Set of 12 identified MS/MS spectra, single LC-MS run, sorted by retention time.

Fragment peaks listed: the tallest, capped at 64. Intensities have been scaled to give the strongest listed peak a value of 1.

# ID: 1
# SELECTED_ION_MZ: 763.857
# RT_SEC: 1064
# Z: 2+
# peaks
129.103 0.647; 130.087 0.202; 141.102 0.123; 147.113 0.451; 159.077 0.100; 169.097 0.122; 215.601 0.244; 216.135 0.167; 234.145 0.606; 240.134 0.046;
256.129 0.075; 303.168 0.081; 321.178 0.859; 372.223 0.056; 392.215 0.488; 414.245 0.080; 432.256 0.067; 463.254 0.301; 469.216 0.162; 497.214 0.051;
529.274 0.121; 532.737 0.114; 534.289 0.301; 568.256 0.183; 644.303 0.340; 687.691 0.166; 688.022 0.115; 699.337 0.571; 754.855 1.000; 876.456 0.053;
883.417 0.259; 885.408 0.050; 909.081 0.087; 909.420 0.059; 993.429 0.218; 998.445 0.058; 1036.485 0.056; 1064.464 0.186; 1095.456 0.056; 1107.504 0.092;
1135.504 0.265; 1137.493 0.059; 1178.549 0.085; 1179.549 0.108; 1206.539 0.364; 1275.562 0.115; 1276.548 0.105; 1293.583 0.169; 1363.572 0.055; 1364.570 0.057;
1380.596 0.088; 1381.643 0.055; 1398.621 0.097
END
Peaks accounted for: 147.113 [y1] | 234.145 [y2] | 321.178 [y3] | 392.215 [y4] | 463.254 [y5] | 534.289 [y6] | 883.417 [y9] | 998.445 [y10] | 699.337 [y13++] | 414.245 [b3] | 529.274 [b4] | 644.303 [b5] | 993.429 [b8] | 497.214 [b8++] | 1064.464 [b9] | 532.737 [b9++] | 1135.504 [b10] | 568.256 [b10++] | 1206.539 [b11] | 1293.583 [b12] | 1380.596 [b13] | 129.103 [y1-H2O] | 130.087 [y1-NH3] | 216.135 [y2-H2O] | 303.168 [y3-H2O] | 1095.456 [y11-H2O] | 240.134 [b2-H2O] | 1275.562 [b12-H2O] | 1276.548 [b12-NH3] | 1363.572 [b13-NH3] | 1107.504 [a10] | 1178.549 [a11] | 754.855 [parent-H2O++] | 159.077 [AS internal] | 1179.549 [a11 13C] | 1364.570 [b13-NH3 13C]
First choice: EKRDDGYEAAASSK, 99%
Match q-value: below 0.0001

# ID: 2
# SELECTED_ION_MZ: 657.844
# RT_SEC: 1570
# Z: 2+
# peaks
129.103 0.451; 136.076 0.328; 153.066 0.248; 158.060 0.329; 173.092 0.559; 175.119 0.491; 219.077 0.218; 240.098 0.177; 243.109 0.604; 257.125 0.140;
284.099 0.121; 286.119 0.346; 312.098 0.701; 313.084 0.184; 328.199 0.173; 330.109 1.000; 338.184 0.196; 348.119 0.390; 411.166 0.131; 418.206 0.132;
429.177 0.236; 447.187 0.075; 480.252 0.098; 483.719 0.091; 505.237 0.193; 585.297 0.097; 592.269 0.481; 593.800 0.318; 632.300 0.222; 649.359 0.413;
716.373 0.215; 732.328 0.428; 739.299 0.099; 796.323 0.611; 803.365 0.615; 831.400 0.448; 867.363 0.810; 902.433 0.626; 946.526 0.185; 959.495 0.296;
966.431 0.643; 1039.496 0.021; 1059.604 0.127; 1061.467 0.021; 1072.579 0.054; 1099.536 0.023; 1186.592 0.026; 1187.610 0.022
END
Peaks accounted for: 716.373 [y5] | 831.400 [y6] | 959.495 [y7] | 480.252 [y7++] | 1072.579 [y8] | 243.109 [b3] | 129.103 [y1-H2O] | 585.297 [y9-NH3++] | 338.184 [b4-H2O] | 136.076 [Imm-Y]
First choice: GANLKDYYSRK, 90%
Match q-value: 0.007

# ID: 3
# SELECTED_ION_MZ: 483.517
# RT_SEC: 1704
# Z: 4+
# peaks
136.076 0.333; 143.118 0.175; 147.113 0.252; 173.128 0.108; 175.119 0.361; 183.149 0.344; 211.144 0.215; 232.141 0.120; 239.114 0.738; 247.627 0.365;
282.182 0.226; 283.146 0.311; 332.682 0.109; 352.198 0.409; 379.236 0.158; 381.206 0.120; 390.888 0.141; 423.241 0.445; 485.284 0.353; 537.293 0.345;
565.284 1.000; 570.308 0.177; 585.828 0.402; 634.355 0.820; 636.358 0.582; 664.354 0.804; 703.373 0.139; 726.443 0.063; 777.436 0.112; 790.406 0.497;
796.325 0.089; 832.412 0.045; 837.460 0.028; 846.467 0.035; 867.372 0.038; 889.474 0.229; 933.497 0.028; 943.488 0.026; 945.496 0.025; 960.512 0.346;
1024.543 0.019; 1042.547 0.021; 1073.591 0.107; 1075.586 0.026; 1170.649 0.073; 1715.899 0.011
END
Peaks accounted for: 147.113 [y1] | 703.373 [y6] | 790.406 [y7] | 889.474 [y8] | 960.512 [y9] | 1073.591 [y10] | 1170.649 [y11] | 585.828 [y11++] | 390.888 [y11+++] | 634.355 [y12++] | 423.241 [y12+++] | 247.627 [b4++] | 565.284 [b5] | 283.146 [b5++] | 664.354 [b6] | 332.682 [b6++] | 381.206 [b7++] | 943.488 [y9-NH3] | 239.114 [b4-NH3++] | 537.293 [a5] | 636.358 [a6] | 183.149 [PL-CO internal] | 211.144 [PL internal] | 282.182 [PLA internal] | 379.236 [PPLA internal]
First choice: RHEAAVPPLAVSSSRPEK, 99%
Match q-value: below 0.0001

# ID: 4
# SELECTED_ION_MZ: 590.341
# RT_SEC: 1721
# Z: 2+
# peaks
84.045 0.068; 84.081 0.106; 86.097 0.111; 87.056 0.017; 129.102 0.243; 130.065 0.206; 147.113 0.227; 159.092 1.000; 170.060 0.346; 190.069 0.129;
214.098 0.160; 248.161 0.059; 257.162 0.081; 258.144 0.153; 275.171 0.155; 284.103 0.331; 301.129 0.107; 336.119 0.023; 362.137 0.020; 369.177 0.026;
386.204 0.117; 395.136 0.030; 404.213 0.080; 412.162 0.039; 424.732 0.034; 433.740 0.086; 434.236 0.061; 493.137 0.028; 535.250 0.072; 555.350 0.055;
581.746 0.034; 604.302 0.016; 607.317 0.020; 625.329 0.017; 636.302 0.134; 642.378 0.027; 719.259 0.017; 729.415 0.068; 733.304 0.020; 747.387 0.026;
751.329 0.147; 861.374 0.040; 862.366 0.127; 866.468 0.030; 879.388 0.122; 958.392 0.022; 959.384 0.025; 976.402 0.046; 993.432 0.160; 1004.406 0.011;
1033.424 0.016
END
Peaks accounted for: 147.113 [y1] | 248.161 [y2] | 555.350 [y5] | 642.378 [y6] | 729.415 [y7] | 866.468 [y8] | 433.740 [y8++] | 625.329 [b6] | 129.102 [y1-H2O] | 424.732 [y8-H2O++] | 607.317 [b6-H2O] | 84.081 [Imm-K-NH3] | 86.097 [Imm-L/I]
First choice: ITVHSSPPLTK, 90%
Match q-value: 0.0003
Apparently also in the isolation window: WNQDTMEQK/2 at m/z 590.26, with 275.171 [y2] | 301.129 [b2] | 404.213 [y3] | 535.250 [y4] | 636.302 [y5] | 751.329 [y6] | 879.388 [y7] | 993.432 [y8]

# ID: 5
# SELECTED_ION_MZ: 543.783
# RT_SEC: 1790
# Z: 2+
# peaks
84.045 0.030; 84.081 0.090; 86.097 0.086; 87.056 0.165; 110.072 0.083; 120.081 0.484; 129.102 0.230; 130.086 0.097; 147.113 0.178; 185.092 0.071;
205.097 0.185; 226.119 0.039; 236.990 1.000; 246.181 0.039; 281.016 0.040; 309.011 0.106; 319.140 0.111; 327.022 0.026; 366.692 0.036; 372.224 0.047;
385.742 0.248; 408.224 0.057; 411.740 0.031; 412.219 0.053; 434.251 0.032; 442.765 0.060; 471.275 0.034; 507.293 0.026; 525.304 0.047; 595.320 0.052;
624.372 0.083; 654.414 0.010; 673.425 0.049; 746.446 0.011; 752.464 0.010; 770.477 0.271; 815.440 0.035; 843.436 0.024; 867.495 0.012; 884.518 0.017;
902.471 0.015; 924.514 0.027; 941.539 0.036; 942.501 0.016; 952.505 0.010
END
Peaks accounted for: 147.113 [y1] | 372.224 [y3] | 815.440 [y7] | 408.224 [y7++] | 902.471 [y8] | 185.092 [b2] | 129.102 [y1-H2O] | 130.086 [y1-NH3] | 84.045 [Imm-Q-NH3] | 84.081 [Imm-K-NH3] | 120.081 [Imm-F]
First choice: SPSPQFAPQK, 90%
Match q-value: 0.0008

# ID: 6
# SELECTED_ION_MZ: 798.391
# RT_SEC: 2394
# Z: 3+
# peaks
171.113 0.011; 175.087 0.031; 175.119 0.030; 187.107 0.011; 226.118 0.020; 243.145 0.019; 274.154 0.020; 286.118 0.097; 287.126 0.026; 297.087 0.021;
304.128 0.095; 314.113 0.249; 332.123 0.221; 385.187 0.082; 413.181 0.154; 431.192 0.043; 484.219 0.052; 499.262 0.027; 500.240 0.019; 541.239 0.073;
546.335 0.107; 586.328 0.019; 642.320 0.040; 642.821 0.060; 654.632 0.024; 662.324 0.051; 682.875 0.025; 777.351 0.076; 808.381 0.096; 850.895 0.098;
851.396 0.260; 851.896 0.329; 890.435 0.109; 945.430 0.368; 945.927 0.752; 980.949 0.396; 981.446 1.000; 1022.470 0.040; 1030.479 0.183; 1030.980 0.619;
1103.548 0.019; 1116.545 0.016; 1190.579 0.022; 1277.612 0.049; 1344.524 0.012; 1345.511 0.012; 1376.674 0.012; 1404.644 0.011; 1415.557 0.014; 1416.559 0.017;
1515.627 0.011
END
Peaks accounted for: 499.262 [y5] | 662.324 [y6] | 777.351 [y7] | 890.435 [y8] | 1103.548 [y10] | 1190.579 [y11] | 1277.612 [y12] | 1376.674 [y13] | 243.145 [b2] | 1116.545 [b10] | 851.896 [y16-H2O++] | 226.118 [b2-NH3] | 500.240 [b9-H2O++]
First choice: NKETLSNETVSSNVIDYGHASK, 90%
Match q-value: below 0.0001

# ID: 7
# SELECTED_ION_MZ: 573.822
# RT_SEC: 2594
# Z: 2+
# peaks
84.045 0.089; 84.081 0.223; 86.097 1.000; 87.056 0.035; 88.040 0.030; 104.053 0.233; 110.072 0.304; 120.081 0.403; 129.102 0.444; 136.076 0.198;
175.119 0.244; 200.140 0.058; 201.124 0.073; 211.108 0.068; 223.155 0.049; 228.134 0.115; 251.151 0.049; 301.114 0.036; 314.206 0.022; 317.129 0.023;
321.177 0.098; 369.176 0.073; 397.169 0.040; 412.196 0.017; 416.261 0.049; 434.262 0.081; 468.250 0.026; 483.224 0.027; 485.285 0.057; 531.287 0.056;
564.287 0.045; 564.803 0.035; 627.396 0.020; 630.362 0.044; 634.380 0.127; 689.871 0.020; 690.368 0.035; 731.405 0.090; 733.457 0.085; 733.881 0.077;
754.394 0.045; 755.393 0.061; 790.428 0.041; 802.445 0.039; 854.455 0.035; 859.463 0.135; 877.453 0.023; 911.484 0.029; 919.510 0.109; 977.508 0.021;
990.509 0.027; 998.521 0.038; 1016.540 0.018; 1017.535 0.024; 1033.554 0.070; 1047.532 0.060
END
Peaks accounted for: 321.177 [y3] | 434.262 [y4] | 634.380 [y6] | 919.510 [y9] | 1033.554 [y10] | 228.134 [b2] | 129.102 [y1-H2O] | 211.108 [b2-NH3] | 397.169 [b4-NH3] | 200.140 [a2] | 301.114 [NGE internal] | 314.206 [SII internal] | 84.045 [Imm-E-H2O] | 84.081 [Imm-K-NH3] | 86.097 [Imm-L/I] | 87.056 [Imm-N]
First choice: INGEVSIISSK, 99%
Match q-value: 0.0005
Apparently also in the isolation window: VGMGATVDIQR/2 at m/z 573.80, with 175.119 [y1] | 416.261 [y3] | 531.287 [y4] | 630.362 [y5] | 731.405 [y6] | 802.445 [y7] | 859.463 [y8] | 990.509 [y9] | 1047.532 [y10]

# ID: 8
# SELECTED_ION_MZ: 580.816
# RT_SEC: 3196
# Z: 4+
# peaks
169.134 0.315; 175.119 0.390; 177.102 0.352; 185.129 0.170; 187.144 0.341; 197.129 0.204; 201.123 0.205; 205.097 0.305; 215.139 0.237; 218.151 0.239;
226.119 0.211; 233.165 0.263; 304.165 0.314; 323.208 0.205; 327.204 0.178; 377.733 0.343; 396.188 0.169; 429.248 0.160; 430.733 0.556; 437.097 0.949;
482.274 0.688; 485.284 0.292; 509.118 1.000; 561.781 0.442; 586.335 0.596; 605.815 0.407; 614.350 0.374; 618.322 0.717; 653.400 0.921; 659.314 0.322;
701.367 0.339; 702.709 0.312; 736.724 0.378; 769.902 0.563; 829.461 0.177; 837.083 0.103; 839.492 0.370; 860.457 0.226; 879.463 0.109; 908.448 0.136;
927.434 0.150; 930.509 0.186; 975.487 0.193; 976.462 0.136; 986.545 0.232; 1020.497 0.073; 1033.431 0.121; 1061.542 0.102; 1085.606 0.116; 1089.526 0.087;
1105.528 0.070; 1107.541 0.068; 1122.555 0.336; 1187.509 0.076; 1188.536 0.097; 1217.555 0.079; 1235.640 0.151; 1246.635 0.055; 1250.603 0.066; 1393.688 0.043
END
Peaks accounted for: 218.151 [y2] | 860.457 [y9] | 430.733 [y9++] | 975.487 [y10] | 1122.555 [y11] | 561.781 [y11++] | 1235.640 [y12] | 618.322 [y12++] | 769.902 [y15++] | 702.709 [y20+++] | 215.139 [b2] | 586.335 [b5] | 986.545 [b9] | 1085.606 [b10] | 201.123 [y2-NH3] | 1105.528 [y11-NH3] | 197.129 [b2-H2O] | 879.463 [b16-NH3++] | 187.144 [a2] | 304.165 [VGF internal]
First choice: LTSRQPVGFVIFDSRAGAEAAK, 90%
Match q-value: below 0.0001

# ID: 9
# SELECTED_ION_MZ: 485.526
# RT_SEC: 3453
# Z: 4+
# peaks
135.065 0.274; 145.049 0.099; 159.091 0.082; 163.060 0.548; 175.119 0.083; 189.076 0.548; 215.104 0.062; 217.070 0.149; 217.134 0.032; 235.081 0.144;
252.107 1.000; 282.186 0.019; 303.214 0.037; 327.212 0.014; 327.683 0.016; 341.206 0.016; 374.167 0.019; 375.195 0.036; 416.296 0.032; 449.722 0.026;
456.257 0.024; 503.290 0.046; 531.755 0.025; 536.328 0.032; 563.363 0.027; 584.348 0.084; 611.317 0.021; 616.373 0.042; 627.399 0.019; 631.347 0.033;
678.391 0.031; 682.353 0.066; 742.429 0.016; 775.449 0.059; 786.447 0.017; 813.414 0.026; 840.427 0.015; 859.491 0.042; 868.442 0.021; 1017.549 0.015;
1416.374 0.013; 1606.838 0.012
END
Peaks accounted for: 175.119 [y1] | 563.363 [y4] | 282.186 [y4++] | 611.317 [b5] | 217.134 [y3-NH3++]
First choice: FTFKSPINEKPSLKFR, 90%
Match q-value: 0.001

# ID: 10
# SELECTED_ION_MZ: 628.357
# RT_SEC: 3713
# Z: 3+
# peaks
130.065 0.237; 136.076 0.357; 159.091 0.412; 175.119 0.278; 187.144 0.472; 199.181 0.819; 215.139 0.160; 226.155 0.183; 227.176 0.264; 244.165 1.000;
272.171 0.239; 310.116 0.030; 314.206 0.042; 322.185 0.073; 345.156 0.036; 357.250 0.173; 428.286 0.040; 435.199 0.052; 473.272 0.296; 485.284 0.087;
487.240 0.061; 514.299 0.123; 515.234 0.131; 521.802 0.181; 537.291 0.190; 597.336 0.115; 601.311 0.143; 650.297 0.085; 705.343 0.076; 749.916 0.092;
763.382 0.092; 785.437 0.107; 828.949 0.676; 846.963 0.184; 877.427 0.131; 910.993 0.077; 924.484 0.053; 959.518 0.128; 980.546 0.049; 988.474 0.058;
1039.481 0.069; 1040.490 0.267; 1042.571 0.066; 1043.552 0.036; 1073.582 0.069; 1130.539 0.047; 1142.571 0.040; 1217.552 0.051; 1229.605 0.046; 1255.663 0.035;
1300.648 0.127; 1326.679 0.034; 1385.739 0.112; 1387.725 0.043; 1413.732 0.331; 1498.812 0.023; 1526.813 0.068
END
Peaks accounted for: 244.165 [y2] | 357.250 [y3] | 428.286 [y4] | 1498.812 [y14] | 749.916 [y14++] | 785.437 [y15++] | 828.949 [y16++] | 227.176 [b2] | 314.206 [b3] | 1526.813 [b15] | 226.155 [y2-H2O] | 199.181 [a2]
First choice: ILSATNDLDRVSAVALPK, 90%
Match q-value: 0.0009

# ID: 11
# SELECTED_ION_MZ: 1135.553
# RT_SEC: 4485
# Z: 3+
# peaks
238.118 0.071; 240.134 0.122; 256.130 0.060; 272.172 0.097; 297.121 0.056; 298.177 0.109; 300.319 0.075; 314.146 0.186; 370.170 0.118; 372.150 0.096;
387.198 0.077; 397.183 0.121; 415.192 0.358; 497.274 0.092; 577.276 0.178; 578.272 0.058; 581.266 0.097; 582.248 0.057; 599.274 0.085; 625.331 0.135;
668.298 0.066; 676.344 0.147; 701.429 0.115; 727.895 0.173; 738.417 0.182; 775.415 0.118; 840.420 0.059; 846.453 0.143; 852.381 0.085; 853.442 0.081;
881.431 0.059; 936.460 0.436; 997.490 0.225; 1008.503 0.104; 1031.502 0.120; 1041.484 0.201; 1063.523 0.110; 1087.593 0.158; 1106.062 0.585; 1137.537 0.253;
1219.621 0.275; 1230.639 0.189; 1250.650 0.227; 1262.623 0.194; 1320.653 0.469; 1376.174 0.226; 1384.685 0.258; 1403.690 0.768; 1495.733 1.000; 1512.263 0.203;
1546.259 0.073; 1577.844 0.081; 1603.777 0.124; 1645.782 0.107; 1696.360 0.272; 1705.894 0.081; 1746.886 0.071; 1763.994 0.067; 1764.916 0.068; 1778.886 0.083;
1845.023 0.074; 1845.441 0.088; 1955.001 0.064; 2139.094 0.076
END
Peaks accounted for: 272.172 [y2] | 577.276 [y5] | 676.344 [y6] | 775.415 [y7] | 846.453 [y8] | 1087.593 [y10] | 1250.650 [y11] | 1764.916 [y15] | 2139.094 [y19] | 1262.623 [y23++] | 1403.690 [y26++] | 1495.733 [y28++] | 1546.259 [y29++] | 314.146 [b3] | 415.192 [b4] | 599.274 [b6] | 1746.886 [y15-H2O] | 297.121 [b3-NH3] | 397.183 [b4-H2O] | 581.266 [b6-H2O] | 582.248 [b6-NH3] | 387.198 [a4] | 370.170 [SPGQ internal]
First choice: AQNTPSPGQAQADSSSLEQEKYLQAVVSSMPR, 90%
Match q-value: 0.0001

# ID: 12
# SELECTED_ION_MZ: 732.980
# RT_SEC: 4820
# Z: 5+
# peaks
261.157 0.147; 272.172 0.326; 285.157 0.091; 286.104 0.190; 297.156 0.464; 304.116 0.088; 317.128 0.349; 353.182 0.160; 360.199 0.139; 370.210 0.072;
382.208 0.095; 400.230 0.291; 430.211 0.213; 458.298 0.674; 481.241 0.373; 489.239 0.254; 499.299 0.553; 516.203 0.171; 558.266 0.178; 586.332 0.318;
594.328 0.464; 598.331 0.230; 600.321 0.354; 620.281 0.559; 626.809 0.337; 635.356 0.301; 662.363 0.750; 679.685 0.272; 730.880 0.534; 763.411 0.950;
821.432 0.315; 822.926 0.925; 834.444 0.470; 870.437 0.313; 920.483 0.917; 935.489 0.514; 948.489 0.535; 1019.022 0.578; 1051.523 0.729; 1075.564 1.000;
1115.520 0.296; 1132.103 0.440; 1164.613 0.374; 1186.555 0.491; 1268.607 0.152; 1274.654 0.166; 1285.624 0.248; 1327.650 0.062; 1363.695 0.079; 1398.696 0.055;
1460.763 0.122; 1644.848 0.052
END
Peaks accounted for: 272.172 [y2] | 400.230 [y3] | 499.299 [y4] | 662.363 [y5] | 834.444 [y7] | 948.489 [y8] | 626.809 [b11++] | 870.437 [b15++] | 1019.022 [b18++] | 679.685 [b18+++] | 1075.564 [b19++] | 1132.103 [b20++] | 1274.654 [b23-H2O++] | 285.157 [LNG internal] | 286.104 [TDS-H2O internal] | 304.116 [TDS internal]
First choice: REIHLNGCSLEMLSRPSLLITDSFNATYVQPR, 90%
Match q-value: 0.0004

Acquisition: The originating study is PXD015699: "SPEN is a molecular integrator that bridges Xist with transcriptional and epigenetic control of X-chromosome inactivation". The material is from Mus musculus. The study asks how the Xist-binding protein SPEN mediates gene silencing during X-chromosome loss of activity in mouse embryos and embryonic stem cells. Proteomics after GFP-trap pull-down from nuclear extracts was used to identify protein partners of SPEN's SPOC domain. Experimental condition: material: nuclear extract; extract: GFP-trap immunoprecipitate. Protease for the digest: trypsin. MS/MS on Q Exactive HF-X, fragmentation by HCD.